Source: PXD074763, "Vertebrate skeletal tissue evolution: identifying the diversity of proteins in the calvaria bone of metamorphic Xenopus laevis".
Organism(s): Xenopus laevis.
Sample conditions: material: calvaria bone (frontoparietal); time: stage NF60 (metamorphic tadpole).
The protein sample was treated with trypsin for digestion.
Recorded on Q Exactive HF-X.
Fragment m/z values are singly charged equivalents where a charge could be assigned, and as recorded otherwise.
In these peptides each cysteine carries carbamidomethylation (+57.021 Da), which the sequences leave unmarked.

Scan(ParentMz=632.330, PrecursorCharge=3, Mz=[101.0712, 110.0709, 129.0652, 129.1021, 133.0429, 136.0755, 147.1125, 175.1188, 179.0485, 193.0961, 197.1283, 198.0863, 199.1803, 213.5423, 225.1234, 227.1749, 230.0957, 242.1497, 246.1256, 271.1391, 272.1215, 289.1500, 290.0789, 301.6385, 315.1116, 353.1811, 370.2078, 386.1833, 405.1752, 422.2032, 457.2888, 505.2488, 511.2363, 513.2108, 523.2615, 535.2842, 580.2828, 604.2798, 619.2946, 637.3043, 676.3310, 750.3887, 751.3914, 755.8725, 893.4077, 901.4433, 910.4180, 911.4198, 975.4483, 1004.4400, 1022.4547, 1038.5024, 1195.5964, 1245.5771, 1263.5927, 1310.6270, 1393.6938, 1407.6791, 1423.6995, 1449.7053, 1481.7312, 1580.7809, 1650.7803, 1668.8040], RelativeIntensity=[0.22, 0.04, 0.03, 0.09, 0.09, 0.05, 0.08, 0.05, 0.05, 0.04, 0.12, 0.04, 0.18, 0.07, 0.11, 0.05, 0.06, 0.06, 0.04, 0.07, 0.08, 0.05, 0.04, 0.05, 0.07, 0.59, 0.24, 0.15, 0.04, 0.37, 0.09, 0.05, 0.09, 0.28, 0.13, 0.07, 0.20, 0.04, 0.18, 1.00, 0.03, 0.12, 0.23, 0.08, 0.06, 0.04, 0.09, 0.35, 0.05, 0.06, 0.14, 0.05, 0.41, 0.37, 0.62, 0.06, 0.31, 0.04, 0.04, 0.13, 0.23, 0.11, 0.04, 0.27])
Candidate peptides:
* LLSASIGNTHWEEPGKR (confidence 90%)
Mods: none
Elemental formula: C83H131N25O26
Monoisotopic mass: 1893.9697 Da
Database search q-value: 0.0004
Protein match: Complement C3 (c3.L, A0A1L8H349)
Measured neutral mass: 1893.968 Da
Residues the ladder does not order: S3-A4, G7-T9, W11-E13, P14-K16
Fragment ions:
110.07  H immonium
175.12  y1
199.18  a2
227.17  b2
457.29  y4
511.24  y8-NH3^2+
755.87  y13^2+
901.44  y7
1038.50  y8
1310.63  y11
1423.70  y12
1650.78  y15-H2O
1668.80  y15